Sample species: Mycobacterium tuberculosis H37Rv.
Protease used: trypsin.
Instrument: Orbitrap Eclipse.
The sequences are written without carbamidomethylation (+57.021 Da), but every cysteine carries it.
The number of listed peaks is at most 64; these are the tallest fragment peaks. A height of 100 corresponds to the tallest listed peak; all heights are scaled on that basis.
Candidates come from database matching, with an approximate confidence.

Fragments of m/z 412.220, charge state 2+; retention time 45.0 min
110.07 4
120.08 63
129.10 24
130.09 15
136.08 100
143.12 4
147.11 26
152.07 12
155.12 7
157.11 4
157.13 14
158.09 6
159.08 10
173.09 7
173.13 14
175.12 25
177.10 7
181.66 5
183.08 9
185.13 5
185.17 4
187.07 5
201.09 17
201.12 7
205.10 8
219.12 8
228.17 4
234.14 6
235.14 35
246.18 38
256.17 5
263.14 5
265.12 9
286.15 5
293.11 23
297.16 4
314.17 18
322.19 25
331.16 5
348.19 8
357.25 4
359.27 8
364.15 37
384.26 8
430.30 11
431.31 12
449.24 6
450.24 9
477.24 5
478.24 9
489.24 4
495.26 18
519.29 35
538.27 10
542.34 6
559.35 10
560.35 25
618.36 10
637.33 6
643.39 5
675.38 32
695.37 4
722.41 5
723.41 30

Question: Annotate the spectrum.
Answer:
mz,ion
147.11,y1
234.14,y2
348.19,y3
495.26,y4
695.37,y6
129.10,y1-H2O
130.09,y1-NH3
331.16,y3-NH3
120.08,F immonium

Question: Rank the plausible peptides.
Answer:
  GASIFNSK	0.99
Another precursor seems to contribute: VYEAIVK (2+), giving y2 246.18, b2 263.14, y3 359.27, y4 430.30, y5 559.35, y6 722.41